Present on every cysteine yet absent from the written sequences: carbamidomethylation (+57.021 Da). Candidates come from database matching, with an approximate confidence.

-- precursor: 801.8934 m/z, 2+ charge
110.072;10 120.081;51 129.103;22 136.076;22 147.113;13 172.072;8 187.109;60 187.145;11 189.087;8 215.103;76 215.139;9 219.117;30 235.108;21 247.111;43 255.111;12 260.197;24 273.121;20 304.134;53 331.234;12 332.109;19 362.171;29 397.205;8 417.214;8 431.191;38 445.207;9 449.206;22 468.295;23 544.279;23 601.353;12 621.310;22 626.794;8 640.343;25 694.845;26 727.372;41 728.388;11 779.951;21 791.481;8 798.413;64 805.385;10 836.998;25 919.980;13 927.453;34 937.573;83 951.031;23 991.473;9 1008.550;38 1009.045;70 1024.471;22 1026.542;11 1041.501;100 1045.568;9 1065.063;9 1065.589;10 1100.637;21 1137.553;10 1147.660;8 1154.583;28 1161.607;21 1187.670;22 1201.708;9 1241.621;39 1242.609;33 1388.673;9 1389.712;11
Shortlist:
* DVFSLNEASGDHALK, 99%
Error: +2.3 ppm
Cleavages seen: 12 of 14
Protein match: Dual specificity calcium/calmodulin-dependent 3',5'-cyclic nucleotide phosphodiesterase 1C (PDE1C, Q14123)
Protein's organism: Homo sapiens
Peaks accounted for:
  1041.501 y10
  215.103 b2
  798.413 y8
  187.109 a2
  120.081 immonium F
  727.372 y7
  1241.621 y12
  431.191 b4-H2O
  927.453 y9
  362.171 b3
  1154.583 y11
  694.845 y13++
  640.343 y6
  260.197 y2
  468.295 y4
  544.279 b5-H2O
  449.206 b4
  129.103 y1-H2O
  621.310 y12++
  1024.471 y10-NH3
  235.108 internal FS
  147.113 y1
  331.234 y3
  805.385 b7
  1137.553 y11-NH3
  110.072 immonium H
  1388.673 y13
Likely co-fragmented peptide: M[+15.9949]VGLSYPPAVIEALK, 2+, precursor 802.44. Ions: b2 247.111, b3 304.134, b4 417.214, y9 937.573, y10 1100.637, y11 1187.670

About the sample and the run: Organism: Homo sapiens. Dissociation method: HCD.